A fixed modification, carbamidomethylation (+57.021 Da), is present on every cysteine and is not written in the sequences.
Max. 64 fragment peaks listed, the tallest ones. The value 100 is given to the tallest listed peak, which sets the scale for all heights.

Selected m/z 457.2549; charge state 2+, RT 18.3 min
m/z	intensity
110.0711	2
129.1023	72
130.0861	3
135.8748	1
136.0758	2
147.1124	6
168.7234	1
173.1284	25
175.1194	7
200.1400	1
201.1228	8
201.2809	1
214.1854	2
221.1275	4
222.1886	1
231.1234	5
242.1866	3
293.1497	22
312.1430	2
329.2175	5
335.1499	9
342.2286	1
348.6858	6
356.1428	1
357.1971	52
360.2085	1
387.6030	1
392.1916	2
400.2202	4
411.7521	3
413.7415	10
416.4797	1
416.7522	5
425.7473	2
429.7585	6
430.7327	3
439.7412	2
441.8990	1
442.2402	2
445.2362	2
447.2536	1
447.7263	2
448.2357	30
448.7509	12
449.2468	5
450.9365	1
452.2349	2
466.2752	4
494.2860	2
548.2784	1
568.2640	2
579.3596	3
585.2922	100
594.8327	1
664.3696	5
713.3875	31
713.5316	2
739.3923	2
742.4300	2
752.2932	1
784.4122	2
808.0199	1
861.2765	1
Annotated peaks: 175.12 is y(1) | 335.15 is y(2) | 448.24 is y(3) | 585.29 is y(4) | 293.15 is y(4)++ | 713.39 is y(5) | 357.20 is y(5)++ | 413.74 is y(6)++ | 201.12 is b(2) | 329.22 is b(3) | 466.28 is b(4) | 579.36 is b(5) | 739.39 is b(6) | 568.26 is y(4)-NH3 | 348.69 is y(5)-NH3++ | 449.25 is b(4)-NH3 | 173.13 is a(2) | 242.19 is int LK | 110.07 is immonium H
Likeliest peptide: SLKHLCR
ID confidence: 99%
PTMs: only the fixed ones
Elemental formula: C38H68N14O10S
Calculated monoisotopic mass: 912.4964 Da
Precursor mass error: -1.2 ppm
Order taken from the database: none

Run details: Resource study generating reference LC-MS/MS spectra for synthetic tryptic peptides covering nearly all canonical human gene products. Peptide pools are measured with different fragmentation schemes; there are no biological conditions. Sample conditions: run type: standard. Acquired with HCD fragmentation. No biological sample was used; the peptides were synthesised.